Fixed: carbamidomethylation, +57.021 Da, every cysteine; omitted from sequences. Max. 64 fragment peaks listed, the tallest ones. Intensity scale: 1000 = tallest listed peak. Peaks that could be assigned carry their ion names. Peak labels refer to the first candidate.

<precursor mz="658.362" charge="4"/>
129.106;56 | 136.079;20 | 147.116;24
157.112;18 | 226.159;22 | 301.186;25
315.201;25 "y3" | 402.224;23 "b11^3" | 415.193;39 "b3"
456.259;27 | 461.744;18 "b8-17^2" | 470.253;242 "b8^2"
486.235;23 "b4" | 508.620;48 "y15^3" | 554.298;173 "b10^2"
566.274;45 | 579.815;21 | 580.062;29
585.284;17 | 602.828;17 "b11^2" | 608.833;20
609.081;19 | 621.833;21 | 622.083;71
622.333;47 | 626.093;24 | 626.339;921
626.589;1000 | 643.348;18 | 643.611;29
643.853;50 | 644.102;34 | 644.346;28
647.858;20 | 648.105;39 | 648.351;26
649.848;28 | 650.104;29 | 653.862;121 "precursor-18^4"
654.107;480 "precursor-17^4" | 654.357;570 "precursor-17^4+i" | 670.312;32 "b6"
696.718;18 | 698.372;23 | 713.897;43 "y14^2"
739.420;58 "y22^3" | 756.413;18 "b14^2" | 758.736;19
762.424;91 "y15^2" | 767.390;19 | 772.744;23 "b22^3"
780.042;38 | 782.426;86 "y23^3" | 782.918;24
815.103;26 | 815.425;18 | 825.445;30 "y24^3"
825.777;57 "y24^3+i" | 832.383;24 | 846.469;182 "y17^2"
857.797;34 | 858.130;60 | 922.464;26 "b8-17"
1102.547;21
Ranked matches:
1. REEAPSLRPAPPPISGGGYRARPAK: 90%
PTMs: none
Elemental formula: C115H188N38O33
Backbone bonds with an ion: 10 of 24
Protein's organism: Homo sapiens
Neutral mass: 2629.419 Da

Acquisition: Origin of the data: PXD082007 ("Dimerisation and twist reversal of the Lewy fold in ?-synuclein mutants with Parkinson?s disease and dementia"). Species of origin: Homo sapiens. The sample: material: brain; extract: sarkosyl-insoluble fraction; method: label-free LC-MS/MS, Q Exactive Plus. The protein sample was treated with trypsin for digestion. Peptides were fragmented with HCD.